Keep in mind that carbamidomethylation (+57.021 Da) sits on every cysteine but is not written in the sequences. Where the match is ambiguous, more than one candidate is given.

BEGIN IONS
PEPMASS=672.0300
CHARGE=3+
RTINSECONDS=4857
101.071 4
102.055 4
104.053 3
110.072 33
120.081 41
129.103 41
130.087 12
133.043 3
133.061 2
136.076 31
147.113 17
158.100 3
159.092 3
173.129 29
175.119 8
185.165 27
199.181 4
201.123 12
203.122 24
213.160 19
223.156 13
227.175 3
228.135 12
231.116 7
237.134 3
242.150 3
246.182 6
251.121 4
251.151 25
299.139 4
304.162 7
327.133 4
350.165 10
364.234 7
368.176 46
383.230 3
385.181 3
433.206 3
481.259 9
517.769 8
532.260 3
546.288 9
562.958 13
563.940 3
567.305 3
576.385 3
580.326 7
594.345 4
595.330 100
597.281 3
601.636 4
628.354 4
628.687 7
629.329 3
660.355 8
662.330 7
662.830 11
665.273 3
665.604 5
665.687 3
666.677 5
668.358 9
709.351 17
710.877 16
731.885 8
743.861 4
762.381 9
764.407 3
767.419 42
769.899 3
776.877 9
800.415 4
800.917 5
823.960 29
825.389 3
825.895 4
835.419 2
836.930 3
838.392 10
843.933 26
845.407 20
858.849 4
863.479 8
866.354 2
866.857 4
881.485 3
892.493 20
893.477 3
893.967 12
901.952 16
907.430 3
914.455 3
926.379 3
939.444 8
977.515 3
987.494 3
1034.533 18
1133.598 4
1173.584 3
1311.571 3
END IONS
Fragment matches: 147.113 y1; 246.182 y2; 762.381 y6; 977.515 y8; 1034.533 y9; 517.769 y9++; 1133.598 y10; 567.305 y10++; 660.355 y12++; 710.877 y13++; 767.419 y14++; 823.960 y15++; 892.493 y16++; 595.330 y16+++; 628.354 y17+++; 231.116 b2; 368.176 b3; 481.259 b4; 594.345 b5; 881.485 b8; 129.103 y1-H2O; 130.087 y1-NH3; 350.165 b3-H2O; 764.407 b7-H2O; 863.479 b8-H2O; 203.122 a2; 364.234 internal-HIL; 101.071 immonium Q; 102.055 immonium E; 104.053 immonium M; 110.072 immonium H; 133.043 immonium C(cam); 628.687 y17+++ 13C
Proposed sequence: MVHILTSVVGSKCEVQVK
Confidence in the match: firm
Elemental formula: C87H152N24O26S2
Precursor error: -3.4 ppm
Explained intensity: 49%
Protein match: Ataxin-2 (ATXN2, Q99700)
Neutral mass: 2013.068 Da
Residues whose order the peaks leave open: S7-V8, S11-K12, C13-Q16

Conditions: Sample origin: Homo sapiens. Sample conditions: strain: K562; material: cytoplasmic fraction; extract: total protein; method: nanoLC-MS/MS Q Exactive Plus, data-dependent. Proteins were proteolysed with trypsin. Peptides were fragmented with HCD.